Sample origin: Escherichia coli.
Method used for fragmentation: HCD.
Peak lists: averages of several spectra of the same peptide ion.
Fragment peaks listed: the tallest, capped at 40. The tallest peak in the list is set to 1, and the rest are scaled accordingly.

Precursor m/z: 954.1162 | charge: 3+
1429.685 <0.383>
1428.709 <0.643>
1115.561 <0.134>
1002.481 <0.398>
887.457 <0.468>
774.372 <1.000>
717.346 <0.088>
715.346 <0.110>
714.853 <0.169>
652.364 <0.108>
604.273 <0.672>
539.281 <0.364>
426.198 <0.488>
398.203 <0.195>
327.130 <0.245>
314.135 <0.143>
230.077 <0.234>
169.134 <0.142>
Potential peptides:
- DNPVLIM[Oxidation]GDM[Oxidation]NISPTDLDIGIGEENR (90%)
Modified residues: oxidation on M7 and oxidation on M10
Elemental formula: C118H194N32O46S2
Calculated monoisotopic mass: 2859.3266 Da
Protein's organism: Escherichia coli
Residues whose order the peaks leave open: D1-N2, M7-S13, P14-D16, G22-R26
Assignments: 604.273 (y5), 717.346 (y6), 774.372 (y7), 887.457 (y8), 1002.481 (y9), 1115.561 (y10), 1428.709 (y13), 714.853 (y13^2), 230.077 (b2), 327.130 (b3), 426.198 (b4), 539.281 (b5), 652.364 (b6), 398.203 (a4), 314.135 (int(PTD)), 715.346 (y13^2 iso1)